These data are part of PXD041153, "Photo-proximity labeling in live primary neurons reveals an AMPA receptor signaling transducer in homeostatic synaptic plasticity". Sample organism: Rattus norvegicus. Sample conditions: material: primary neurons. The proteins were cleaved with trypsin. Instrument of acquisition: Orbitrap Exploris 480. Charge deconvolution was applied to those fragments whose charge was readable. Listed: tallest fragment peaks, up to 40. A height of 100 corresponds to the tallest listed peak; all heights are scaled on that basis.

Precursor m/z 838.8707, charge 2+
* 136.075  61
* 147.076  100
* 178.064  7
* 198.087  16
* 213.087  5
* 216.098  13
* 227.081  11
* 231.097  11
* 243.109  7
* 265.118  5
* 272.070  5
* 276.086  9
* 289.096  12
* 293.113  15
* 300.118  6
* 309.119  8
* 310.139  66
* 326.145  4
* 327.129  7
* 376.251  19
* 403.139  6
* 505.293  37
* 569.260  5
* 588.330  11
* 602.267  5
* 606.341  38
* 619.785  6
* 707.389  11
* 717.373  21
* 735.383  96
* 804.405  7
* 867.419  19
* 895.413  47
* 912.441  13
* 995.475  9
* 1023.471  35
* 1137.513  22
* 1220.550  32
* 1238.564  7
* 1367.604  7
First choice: [+304.2071]-AETEC[+57.0215]QNTEYQ
Certainty: almost certain, 99%
PTMs: a TMTpro tag on the N-terminus and carbamidomethylation on C5
Chemical formula: C62[13C]7H106N16[15N]2O28S
Theoretical neutral mass: 1675.7320 Da
Precursor error: -3.1 ppm
Share of listed intensity explained: 88%
Bond coverage: 10 of 10
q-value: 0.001
From protein: Keratin, type I cytoskeletal 10 (KRT10, P13645)
Location: 423-433
Protein's organism: Homo sapiens
Cleavage: one end was not made by the enzyme
Order not shown by the fragments: none
Fragment matches:
* 136.075  61 <Y immonium>
* 147.076  100 <y1>
* 178.064  7 <unknown>
* 198.087  16 <NT-H2O internal>
* 213.087  5 <ET-H2O internal>
* 216.098  13 <NT internal>
* 227.081  11 <unknown>
* 231.097  11 <ET internal>
* 243.109  7 <QN internal>
* 265.118  5 <unknown>
* 272.070  5 <unknown>
* 276.086  9 <unknown>
* 289.096  12 <C[+57.0215]Q internal>
* 293.113  15 <y2-NH3>
* 300.118  6 <unknown>
* 309.119  8 <unknown>
* 310.139  66 <y2>
* 326.145  4 <unknown>
* 327.129  7 <unknown>
* 376.251  19 <b1>
* 403.139  6 <C[+57.0215]QN internal>
* 505.293  37 <b2>
* 569.260  5 <unknown>
* 588.330  11 <b3-H2O>
* 602.267  5 <unknown>
* 606.341  38 <b3>
* 619.785  6 <unknown>
* 707.389  11 <a4>
* 717.373  21 <b4-H2O>
* 735.383  96 <b4>
* 804.405  7 <unknown>
* 867.419  19 <a5>
* 895.413  47 <b5>
* 912.441  13 <unknown>
* 995.475  9 <a6>
* 1023.471  35 <b6>
* 1137.513  22 <b7>
* 1220.550  32 <b8-H2O>
* 1238.564  7 <b8>
* 1367.604  7 <b9>